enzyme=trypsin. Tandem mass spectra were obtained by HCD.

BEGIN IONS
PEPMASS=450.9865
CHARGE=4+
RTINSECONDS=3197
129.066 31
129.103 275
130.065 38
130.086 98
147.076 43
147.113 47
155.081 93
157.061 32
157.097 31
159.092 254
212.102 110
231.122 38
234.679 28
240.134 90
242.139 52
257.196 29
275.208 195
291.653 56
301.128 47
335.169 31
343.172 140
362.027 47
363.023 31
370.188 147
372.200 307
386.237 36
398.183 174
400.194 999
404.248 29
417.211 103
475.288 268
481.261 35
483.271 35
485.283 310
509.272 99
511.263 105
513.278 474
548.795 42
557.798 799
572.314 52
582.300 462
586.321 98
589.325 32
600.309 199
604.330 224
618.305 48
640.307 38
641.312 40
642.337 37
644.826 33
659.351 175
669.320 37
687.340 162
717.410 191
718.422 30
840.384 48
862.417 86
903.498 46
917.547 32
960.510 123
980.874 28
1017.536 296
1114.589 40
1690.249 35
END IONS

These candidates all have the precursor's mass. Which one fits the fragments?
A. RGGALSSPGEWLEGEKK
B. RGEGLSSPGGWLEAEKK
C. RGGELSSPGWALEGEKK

Select B (RGEGLSSPGGWLEAEKK).

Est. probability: 0.99
Fragment assignments: 147.113: y1, 275.208: y2, 404.248: y3, 475.288: y4, 604.330: y5, 717.410: y6, 903.498: y7, 960.510: y8, 1017.536: y9, 509.272: y9^2, 1114.589: y10, 557.798: y10^2, 372.200: y10^3, 644.826: y12^2, 343.172: b3, 400.194: b4, 513.278: b5, 600.309: b6, 687.340: b7, 129.103: y1-H2O, 130.086: y1-NH3, 257.196: y2-H2O, 386.237: y3-H2O, 586.321: y5-H2O, 548.795: y10-H2O^2, 582.300: b6-H2O, 291.653: b6-H2O^2, 335.169: b7-H2O^2, 485.283: a5, 572.314: a6, 659.351: a7, 155.081: int PG, 212.102: int PGG, 301.128: int GGW, 398.183: int PGGW, 511.263: int PGGWL, 640.307: int PGGWLE, 159.092: immonium W